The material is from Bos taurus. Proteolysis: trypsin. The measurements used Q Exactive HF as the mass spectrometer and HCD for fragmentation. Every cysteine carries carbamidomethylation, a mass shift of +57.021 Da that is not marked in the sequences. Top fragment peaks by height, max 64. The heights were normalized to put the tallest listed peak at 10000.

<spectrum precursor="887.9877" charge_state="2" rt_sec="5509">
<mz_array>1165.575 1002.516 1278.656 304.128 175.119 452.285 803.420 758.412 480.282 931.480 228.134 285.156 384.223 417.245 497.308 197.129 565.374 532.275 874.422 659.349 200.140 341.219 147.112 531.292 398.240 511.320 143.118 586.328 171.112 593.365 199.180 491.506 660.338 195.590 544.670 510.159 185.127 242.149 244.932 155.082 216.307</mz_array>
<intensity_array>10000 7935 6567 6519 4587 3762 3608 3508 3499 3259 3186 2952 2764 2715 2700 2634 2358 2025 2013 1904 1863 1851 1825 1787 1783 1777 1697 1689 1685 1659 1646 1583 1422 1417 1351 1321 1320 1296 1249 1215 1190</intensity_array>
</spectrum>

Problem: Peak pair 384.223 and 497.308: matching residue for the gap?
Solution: A gap of 113.085 fits leucine or isoleucine (L/I), residue mass 113.084.

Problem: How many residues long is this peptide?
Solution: 16 residues in total.

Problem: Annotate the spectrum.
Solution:
mz,ion
175.12,y1 +R
417.25,y3 +IE
532.28,y4 +D
803.42,y7 +TVA
931.48,y8 +Q
1002.52,y9 +A
1165.58,y10 +Y
1278.66,y11 +L
384.22,b4
497.31,b5 +L
480.28,b5-NH3
593.37,b6-NH3
143.12,int. GL-CO
171.11,int. GL
200.14,int. LN-CO
228.13,int. LN
285.16,int. GLN
341.22,int. LNL
398.24,int. GLNL

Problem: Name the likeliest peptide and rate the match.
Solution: VGLNLLYAQTVADIER
Conf.: high
Close rivals: none